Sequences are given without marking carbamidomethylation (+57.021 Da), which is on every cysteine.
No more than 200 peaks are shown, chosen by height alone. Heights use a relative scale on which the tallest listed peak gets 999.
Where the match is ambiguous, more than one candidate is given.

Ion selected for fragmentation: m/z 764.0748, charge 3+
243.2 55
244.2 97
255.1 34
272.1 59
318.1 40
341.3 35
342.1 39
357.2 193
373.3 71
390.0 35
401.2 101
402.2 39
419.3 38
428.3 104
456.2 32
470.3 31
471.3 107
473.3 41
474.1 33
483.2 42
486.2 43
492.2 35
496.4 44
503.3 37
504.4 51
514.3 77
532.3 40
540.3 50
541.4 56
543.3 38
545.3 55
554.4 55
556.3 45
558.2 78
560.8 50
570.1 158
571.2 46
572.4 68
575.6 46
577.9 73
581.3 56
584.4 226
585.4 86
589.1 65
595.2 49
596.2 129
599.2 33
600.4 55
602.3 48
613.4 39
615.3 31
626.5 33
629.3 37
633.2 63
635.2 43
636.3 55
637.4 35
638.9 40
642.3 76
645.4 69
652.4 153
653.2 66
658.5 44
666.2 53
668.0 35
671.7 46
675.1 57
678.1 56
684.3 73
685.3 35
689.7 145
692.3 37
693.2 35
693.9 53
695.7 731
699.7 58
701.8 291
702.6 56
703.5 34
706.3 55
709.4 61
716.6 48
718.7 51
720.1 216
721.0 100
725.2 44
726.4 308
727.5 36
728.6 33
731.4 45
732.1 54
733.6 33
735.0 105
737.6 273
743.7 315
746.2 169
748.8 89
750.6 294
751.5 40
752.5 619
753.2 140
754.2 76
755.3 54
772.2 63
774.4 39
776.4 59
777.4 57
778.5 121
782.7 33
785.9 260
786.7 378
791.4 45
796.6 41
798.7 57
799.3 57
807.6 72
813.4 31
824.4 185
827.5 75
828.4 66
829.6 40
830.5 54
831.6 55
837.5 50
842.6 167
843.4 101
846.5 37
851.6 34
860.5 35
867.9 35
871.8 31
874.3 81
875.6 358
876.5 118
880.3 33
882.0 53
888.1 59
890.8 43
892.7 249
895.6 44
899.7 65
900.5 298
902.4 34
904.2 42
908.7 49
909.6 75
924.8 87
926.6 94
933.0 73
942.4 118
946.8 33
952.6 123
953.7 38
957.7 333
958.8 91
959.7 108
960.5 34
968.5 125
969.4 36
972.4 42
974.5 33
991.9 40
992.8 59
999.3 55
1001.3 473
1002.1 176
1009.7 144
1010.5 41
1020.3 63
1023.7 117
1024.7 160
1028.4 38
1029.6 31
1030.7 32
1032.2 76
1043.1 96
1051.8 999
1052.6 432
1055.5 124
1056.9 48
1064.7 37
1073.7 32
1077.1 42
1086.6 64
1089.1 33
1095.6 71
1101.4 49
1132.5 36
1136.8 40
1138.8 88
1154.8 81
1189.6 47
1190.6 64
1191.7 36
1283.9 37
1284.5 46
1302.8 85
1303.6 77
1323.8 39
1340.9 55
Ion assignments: y(4) = 486.2, y(10) = 1138.8, y(10)++ = 570.1, y(13)++ = 750.6, y(14)++ = 785.9, y(15)++ = 842.6, y(16)++ = 900.5, y(17)++ = 957.7, y(19)++ = 1051.8, b(5) = 492.2, b(7) = 720.1, b(8) = 791.4, b(9)-H2O = 874.3, y(18)++ or b(19)++ = 1001.3, b(7) isotope = 721.0
Matches: {"TSTSDDLATFIVVANRLPVDR": "99%"}
Modified residues: none
Mass error: +2.7 ppm
Neutral mass: 2289.203 Da

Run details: Source organism: Cutibacterium granulosum DSM 20700. The protease here was trypsin. Mass spectrometer: Orbitrap Fusion Lumos. Fragmentation method: CID. Fragment tolerance: 0.5 m/z.